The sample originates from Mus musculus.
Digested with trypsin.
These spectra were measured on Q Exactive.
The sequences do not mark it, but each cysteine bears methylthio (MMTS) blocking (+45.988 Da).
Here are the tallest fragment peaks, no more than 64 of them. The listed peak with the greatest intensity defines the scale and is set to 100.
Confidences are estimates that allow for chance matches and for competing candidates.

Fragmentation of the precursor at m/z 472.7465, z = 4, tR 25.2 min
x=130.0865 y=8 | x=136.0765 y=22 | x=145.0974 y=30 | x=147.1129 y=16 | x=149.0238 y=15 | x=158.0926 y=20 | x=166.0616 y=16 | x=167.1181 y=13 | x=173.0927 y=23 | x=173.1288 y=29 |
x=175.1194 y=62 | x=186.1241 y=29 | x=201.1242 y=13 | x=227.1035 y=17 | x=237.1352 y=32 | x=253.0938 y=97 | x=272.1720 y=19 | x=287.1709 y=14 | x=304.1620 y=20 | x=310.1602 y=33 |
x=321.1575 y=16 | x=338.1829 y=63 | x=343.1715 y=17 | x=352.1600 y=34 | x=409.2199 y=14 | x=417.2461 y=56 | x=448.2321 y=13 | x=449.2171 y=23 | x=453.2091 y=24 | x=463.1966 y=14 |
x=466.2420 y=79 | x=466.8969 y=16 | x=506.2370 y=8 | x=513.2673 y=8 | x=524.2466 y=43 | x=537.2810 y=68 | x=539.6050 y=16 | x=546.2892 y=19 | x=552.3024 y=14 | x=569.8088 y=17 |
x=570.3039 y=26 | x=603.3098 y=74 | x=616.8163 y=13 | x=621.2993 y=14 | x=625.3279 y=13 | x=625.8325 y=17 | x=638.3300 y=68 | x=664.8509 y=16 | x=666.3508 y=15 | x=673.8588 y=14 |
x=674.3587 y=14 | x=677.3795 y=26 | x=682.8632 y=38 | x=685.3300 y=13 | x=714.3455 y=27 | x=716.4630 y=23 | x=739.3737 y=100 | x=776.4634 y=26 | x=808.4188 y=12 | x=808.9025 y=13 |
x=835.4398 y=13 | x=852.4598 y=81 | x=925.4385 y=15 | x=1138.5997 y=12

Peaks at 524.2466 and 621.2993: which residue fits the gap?
The spacing of 97.0527 matches proline (P), whose residue mass is 97.0528.

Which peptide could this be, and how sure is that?
ATVHDPETGKLTTAQYR (firm)

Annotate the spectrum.
739.3737: y6+
253.0938: HD internal
852.4598: y7+
466.2420: y3+
537.2810: y4+
638.3300: y5+
338.1829: y2+
175.1194: y1+
524.2466: b5+
682.8632: y12++
352.1600: VHD internal
237.1352: VH internal
145.0974: a2+
186.1241: GK internal
173.1288: TV-CO internal
453.2091: TVHD internal
173.0927: b2+
449.2171: y3-NH3+
136.0765: Y immonium
158.0926: y1-NH3+
227.1035: PE internal
625.8325: y11-H2O++ M+1
539.6050: y14+++
321.1575: y2-NH3+
621.2993: b6+
674.3587: y12-H2O++ M+1
409.2199: b4+
287.1709: TGK internal
673.8588: y12-H2O++
625.3279: y11-H2O++
835.4398: y7-NH3+
616.8163: b12-H2O++
448.2321: y3-H2O+
201.1242: TV internal
808.9025: y14++
513.2673: PETGK internal
506.2370: b5-H2O+

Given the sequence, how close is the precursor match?
Using the theoretical m/z of 472.7444, one obtains an error of +4.4 ppm.

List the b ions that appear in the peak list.
b2, b4, b5 and b6.

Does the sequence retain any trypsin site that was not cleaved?
Missed after K10; count 1.